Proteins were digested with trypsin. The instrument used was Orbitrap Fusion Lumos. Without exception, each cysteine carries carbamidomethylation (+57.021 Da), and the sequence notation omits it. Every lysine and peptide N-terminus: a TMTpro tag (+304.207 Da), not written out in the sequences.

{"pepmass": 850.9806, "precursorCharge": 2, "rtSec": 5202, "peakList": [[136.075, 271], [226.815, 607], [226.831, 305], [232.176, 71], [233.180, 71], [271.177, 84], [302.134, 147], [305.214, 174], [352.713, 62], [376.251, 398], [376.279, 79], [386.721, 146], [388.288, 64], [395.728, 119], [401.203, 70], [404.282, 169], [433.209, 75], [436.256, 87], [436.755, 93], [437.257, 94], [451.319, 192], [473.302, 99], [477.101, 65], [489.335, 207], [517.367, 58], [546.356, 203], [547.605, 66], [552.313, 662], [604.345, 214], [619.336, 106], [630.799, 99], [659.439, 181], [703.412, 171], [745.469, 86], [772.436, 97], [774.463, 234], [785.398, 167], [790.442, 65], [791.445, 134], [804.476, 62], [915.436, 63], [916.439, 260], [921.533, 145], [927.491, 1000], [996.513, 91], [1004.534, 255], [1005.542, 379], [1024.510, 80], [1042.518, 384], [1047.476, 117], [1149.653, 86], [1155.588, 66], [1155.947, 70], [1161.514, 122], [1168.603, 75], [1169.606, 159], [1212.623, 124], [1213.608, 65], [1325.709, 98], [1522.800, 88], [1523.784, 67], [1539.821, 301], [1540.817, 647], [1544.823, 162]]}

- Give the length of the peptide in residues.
  The peptide is 12 residues long.

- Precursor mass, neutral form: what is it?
  In daltons, 1699.947, from (m/z − 1.00728) × 2.

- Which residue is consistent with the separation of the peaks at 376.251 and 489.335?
  That is a gap of 113.084, so it matches leucine or isoleucine (L/I) (residue mass 113.084).

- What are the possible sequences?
  AIGIN(+0.98)FIDTYIR
Chance of being right: 0.99

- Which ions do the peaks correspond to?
  927.49 → y7
552.31 → y4
376.25 → b1
1042.52 → y8
136.08 → imm. Y
774.46 → b5
489.34 → b2
546.36 → b3
659.44 → b4
305.21 → cleaved tag
921.53 → b6
1212.62 → y10
1325.71 → y11
1149.65 → b8
271.18 → y2-17
1024.51 → y8-18
433.21 → int GIN(+0.98)F

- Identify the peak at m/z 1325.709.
  Peak at m/z 1325.709, assigned y11: the last 11 residues (IGINFIDTYIR), charge 1+.